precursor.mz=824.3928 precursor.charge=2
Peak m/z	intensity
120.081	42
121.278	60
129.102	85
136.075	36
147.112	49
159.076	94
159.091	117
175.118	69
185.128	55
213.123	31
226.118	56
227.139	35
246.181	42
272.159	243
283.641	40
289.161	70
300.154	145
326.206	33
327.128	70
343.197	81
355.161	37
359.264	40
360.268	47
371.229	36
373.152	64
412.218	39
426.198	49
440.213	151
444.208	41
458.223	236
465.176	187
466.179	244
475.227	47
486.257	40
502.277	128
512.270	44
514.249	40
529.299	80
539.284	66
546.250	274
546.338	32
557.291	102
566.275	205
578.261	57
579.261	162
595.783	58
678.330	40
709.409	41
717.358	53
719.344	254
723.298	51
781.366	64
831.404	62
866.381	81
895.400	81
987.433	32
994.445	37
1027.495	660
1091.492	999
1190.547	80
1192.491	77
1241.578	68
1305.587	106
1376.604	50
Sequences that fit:
  SALADVPQM[Oxidation]PFGENR: secure, 99%
PTMs: oxidation on M9 | Formula: C70H110N20O24S | Monoisotopic mass: 1646.7723 Da | Precursor error: -0.7 ppm | Cleavages seen: 11 of 14 | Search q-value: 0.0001 | Precursor neutral mass: 1646.771 Da
Peaks accounted for:
120.081	imm(F)
159.076	b(2)
175.118	y(1)
185.128	AL internal
226.118	PQ internal
272.159	b(3)
289.161	y(2)
300.154	LAD internal
343.197	b(4)
373.152	PQM[Oxidation] internal
440.213	b(5)-H2O
458.223	b(5)
475.227	y(4)
514.249	y(9)-CH4SO²⁺
529.299	a(6)
539.284	b(6)-H2O
546.250	y(9)²⁺
557.291	b(6)
595.783	y(10)²⁺
719.344	y(6)
866.381	y(7)
994.445	y(8)
1027.495	y(9)-CH4SO
1091.492	y(9)
1305.587	y(11)

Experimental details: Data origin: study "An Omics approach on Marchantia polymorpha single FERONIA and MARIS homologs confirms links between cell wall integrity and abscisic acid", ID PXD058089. Biological source: Marchantia polymorpha. Enzyme used for proteolysis: trypsin. Spectra were acquired by HCD fragmentation; the instrument was Q Exactive Plus.